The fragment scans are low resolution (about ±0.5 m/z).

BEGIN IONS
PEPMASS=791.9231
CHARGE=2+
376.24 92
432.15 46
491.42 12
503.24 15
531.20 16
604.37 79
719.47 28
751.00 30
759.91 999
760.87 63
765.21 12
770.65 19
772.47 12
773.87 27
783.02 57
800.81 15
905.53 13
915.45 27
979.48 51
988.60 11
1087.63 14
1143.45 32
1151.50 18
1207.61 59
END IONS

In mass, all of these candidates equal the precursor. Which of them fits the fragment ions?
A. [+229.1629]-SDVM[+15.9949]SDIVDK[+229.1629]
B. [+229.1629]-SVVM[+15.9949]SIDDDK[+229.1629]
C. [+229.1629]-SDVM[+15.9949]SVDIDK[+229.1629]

C ([+229.1629]-SDVM[+15.9949]SVDIDK[+229.1629]). Matching b and y ions: 8 for A, 3 for B and 11 for C.

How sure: near certain, 99%
Annotated peaks: 376.24 = y1, 604.37 = y3, 719.47 = y4, 432.15 = b2, 979.48 = b7, 1207.61 = b9, 783.02 = p-H2O++